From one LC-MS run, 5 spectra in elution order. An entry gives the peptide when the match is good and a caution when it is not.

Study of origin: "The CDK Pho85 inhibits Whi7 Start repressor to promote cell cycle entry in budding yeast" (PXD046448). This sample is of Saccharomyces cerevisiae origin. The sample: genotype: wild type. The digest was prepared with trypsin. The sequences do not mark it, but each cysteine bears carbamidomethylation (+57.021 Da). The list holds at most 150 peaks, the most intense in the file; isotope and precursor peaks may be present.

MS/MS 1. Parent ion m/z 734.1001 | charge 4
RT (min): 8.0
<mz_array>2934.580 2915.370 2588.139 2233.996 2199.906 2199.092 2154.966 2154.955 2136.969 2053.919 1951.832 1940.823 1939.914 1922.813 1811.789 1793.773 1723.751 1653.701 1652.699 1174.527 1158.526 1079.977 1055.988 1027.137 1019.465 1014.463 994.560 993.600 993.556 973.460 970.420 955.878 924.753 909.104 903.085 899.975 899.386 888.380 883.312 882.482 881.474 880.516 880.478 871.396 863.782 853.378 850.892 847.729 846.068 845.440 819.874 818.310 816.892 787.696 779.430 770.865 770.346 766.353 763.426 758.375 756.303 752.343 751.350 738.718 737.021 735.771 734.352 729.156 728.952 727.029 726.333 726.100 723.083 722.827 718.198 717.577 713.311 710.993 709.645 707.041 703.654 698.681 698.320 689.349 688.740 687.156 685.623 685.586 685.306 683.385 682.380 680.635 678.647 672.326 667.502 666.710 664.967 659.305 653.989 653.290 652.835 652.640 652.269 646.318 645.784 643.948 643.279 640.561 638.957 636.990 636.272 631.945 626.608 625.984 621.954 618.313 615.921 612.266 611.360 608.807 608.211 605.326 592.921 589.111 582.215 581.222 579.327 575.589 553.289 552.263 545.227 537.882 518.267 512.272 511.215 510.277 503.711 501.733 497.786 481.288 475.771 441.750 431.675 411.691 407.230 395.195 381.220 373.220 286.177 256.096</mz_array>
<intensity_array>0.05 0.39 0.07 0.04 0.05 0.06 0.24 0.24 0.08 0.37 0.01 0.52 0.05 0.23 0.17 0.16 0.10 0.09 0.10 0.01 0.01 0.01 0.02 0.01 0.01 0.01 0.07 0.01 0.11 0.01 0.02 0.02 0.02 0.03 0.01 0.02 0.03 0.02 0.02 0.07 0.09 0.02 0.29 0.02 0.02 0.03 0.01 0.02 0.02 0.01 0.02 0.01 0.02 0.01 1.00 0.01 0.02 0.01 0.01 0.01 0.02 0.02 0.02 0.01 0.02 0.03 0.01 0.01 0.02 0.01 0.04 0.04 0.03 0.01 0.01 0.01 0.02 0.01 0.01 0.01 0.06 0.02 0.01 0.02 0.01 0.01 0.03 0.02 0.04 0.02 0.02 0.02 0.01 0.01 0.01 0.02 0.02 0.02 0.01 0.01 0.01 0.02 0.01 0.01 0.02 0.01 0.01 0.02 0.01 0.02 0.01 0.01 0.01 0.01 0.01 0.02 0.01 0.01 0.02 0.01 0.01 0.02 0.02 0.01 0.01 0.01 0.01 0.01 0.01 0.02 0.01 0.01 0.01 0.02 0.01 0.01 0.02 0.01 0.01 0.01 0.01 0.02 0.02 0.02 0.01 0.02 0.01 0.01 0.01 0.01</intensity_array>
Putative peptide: no peptide assigned

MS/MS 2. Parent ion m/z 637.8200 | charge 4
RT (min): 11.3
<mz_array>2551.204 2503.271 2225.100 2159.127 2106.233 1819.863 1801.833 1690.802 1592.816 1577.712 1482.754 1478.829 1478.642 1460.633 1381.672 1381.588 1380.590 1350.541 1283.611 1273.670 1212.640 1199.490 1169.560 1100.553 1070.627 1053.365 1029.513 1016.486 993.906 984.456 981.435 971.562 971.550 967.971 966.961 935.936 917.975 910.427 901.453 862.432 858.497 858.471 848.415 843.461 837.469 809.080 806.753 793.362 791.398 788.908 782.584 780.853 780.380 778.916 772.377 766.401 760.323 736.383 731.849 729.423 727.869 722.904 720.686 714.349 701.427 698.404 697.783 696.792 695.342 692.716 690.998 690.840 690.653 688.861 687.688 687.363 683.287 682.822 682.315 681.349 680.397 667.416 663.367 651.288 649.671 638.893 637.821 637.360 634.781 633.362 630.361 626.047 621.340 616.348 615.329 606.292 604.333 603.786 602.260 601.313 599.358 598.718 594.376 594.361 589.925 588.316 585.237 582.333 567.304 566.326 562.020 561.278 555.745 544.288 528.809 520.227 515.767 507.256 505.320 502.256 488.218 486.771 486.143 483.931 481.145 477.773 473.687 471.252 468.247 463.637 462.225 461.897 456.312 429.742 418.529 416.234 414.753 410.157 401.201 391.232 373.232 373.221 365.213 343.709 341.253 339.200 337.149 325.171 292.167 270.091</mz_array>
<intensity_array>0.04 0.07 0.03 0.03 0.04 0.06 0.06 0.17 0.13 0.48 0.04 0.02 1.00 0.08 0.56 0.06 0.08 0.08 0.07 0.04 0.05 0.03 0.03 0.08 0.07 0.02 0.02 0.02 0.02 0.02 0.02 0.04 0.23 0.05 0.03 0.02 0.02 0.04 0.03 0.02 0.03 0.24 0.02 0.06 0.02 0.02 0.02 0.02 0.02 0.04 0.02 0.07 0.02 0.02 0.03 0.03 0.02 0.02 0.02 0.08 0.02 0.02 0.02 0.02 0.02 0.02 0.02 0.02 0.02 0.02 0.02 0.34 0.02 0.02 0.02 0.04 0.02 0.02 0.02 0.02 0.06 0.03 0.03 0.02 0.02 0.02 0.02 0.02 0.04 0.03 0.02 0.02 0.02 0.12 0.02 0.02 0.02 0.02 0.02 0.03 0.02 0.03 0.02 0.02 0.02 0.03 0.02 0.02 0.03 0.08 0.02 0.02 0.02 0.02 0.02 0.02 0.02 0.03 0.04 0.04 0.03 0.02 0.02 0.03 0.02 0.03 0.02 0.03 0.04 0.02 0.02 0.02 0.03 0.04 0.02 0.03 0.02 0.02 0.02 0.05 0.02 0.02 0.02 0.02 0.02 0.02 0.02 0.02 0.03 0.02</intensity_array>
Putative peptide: YKVPQLEIVPNS(ph)AEERLHSMK
Confidence: 99%
Lower-ranked matches: none close
Mods: phosphorylation on S12
Organism: Bos taurus
Explained peaks: y5 at 615.329 | y8 at 1029.513 | y9 at 1100.553 | y12 at 1478.642 | y13 at 1577.712 | y14 at 1690.802 | y15 at 1819.863 | y15++ at 910.427 | y16++ at 966.961 | b2 at 292.167 | b3 at 391.232 | b5 at 616.348 | b6 at 729.423 | b6++ at 365.213 | b7 at 858.471 | b7++ at 429.742 | b8 at 971.550 | b9 at 1070.627 | y10-H3PO4 at 1169.560 | y11-H3PO4 at 1283.611 | y12-H2O at 1460.633 | y12-H3PO4++ at 690.840 | y13-NH3++ at 780.853 | y14-H3PO4 at 1592.816 | y15-H2O at 1801.833 | y16-H3PO4++ at 917.975 | y19-H3PO4 at 2159.127 | b3-H2O at 373.221 | b4-NH3 at 471.252 | b8-NH3++ at 477.773 | p++++ at 637.821 | internal PQL at 339.200 | internal PQLE at 468.247 | internal PQLEIV at 680.397

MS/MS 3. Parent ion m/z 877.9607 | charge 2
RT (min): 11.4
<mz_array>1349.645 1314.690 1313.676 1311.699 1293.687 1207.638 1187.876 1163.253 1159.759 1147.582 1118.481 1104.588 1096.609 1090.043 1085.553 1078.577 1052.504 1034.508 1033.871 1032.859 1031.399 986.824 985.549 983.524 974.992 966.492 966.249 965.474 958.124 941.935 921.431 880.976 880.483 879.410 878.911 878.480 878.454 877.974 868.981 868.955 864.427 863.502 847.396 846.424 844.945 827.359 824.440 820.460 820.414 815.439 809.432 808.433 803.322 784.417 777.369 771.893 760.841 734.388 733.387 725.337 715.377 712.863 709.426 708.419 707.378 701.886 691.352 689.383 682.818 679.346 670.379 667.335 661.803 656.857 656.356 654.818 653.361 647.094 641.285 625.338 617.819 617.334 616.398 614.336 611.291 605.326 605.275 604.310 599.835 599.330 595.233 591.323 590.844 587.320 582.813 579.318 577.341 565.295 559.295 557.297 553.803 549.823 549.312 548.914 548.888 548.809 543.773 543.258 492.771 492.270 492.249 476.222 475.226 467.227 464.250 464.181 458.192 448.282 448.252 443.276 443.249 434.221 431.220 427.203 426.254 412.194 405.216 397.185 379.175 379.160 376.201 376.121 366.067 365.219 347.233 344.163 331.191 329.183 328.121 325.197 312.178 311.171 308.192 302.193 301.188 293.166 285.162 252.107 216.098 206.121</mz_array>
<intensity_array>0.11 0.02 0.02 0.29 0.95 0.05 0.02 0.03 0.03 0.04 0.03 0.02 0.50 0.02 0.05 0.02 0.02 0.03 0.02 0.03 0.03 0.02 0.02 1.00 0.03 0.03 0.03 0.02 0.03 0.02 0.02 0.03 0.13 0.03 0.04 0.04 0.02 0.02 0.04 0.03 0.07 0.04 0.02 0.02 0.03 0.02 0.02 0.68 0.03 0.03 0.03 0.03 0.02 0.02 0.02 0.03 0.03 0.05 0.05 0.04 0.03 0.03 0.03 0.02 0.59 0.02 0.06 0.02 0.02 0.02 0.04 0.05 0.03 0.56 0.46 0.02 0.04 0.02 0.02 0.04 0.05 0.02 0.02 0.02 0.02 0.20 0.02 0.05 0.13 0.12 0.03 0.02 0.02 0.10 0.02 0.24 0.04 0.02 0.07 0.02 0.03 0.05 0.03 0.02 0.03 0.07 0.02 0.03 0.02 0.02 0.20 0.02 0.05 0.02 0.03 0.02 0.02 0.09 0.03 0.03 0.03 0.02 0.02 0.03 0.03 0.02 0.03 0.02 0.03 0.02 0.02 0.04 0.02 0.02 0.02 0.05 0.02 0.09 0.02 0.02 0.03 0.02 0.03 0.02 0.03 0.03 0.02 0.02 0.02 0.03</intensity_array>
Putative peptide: not identified

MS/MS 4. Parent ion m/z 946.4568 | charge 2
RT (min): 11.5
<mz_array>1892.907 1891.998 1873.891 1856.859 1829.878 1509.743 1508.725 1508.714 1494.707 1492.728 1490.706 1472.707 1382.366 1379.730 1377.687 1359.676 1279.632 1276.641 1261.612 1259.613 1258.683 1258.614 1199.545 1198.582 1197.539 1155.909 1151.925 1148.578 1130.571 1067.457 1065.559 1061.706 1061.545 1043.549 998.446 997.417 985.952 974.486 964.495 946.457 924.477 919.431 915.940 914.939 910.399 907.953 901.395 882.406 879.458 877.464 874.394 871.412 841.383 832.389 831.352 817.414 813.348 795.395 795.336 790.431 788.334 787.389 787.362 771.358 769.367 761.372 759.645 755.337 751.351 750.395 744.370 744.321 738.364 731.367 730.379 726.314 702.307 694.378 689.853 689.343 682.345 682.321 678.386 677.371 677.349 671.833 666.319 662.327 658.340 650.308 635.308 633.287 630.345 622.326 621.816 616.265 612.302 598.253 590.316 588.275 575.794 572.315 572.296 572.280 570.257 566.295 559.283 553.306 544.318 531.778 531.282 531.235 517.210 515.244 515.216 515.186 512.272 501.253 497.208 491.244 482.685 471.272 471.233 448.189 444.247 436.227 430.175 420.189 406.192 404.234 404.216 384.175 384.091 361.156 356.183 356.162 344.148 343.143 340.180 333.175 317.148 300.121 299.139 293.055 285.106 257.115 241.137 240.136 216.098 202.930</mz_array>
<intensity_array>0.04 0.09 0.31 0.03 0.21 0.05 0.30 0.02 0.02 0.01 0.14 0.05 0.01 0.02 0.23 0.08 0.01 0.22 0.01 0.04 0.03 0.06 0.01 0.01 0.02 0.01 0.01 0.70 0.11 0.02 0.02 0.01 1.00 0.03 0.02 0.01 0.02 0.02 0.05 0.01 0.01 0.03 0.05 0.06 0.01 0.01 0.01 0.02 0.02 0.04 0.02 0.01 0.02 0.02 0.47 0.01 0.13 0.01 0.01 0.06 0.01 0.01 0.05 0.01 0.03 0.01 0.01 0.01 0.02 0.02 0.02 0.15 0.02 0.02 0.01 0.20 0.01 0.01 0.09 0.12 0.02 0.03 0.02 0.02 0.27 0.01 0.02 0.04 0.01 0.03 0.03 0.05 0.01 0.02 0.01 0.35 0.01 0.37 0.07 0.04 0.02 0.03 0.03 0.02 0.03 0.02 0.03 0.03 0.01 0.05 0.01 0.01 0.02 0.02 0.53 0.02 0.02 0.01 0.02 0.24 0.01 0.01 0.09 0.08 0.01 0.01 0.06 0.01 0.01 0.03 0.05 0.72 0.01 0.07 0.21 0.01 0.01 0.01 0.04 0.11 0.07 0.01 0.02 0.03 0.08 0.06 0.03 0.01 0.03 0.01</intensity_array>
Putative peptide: unknown

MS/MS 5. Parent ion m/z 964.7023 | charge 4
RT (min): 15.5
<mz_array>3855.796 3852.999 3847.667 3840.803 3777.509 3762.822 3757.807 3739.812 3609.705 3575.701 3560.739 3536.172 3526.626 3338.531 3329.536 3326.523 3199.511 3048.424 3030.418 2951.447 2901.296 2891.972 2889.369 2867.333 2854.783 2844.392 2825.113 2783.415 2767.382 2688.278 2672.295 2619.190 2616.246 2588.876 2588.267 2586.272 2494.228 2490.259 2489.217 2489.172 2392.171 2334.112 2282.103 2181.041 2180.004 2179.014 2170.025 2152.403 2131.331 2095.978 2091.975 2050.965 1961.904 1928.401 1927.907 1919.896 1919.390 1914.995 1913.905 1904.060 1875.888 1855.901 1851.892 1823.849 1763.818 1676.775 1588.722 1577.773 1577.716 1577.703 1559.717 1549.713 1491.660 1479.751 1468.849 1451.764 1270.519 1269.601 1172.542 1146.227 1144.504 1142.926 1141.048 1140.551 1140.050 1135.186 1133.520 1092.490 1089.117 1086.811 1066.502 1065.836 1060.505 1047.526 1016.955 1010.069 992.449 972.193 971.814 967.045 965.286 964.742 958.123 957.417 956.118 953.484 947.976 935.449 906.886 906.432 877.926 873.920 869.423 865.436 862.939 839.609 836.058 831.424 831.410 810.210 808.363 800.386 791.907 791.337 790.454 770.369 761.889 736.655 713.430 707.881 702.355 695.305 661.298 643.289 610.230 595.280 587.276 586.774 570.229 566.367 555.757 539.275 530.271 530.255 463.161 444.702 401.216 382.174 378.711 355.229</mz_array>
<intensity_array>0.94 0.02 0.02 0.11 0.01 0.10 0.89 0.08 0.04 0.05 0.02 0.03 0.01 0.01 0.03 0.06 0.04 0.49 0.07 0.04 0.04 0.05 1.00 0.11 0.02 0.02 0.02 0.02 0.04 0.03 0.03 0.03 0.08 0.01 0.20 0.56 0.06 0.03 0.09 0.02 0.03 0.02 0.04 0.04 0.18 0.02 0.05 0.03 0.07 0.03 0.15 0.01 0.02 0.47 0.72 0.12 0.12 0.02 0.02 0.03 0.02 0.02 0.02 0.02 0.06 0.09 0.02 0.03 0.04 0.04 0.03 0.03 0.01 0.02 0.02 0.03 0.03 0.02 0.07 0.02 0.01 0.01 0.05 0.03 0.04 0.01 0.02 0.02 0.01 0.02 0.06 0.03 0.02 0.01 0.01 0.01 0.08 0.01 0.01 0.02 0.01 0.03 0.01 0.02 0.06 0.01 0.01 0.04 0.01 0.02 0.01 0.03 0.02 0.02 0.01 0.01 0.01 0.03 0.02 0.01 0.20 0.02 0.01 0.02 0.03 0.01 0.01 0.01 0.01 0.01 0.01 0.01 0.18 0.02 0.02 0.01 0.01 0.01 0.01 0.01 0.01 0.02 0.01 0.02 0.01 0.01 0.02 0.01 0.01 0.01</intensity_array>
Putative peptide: SKNAEMFPSPT(ph)PPLVSPTAVIEEENDDSVREFSR
Confidence: 80%
Lower-ranked matches: SKNAEMFPS(ph)PTPPLVSPTAVIEEENDDSVREFSR (10%)
Same sequence; the site is what is uncertain.
Organism: Saccharomyces cerevisiae
Explained peaks, assuming the first: y9++ at 555.757 | y15 at 1823.849 | y19 at 2180.004 | y20++ at 1140.050 | y21 at 2392.171 | y22 at 2489.217 | y23 at 2586.272 | y27 at 3048.424 | y28+++ at 1065.836 | y29 at 3326.523 | y31 at 3526.626 | b4 at 401.216 | b5 at 530.255 | b6 at 661.298 | b7 at 808.363 | b9 at 992.449 | b11 at 1270.519 | b14 at 1577.703 | b15 at 1676.775 | b16 at 1763.818 | b18 at 1961.904 | b20++ at 1066.502 | y9-H2O at 1092.490 | y27-H2O at 3030.418 | y33-H2O++ at 1875.888 | b6-H2O at 643.289 | b7-NH3 at 791.337 | b8-NH3++ at 444.702 | b11-H3PO4 at 1172.542 | b11-H3PO4++ at 586.774 | b12-H3PO4 at 1269.601 | b14-H3PO4 at 1479.751 | b14-H2O at 1559.717 | a14 at 1549.713 | p++ at 1928.401 | p at 3855.796 | internal PSPT(ph) at 463.161 | b11-H3PO4++ M+1 at 587.276 | y20++ M+1 at 1140.551 | y20++ M+2 at 1141.048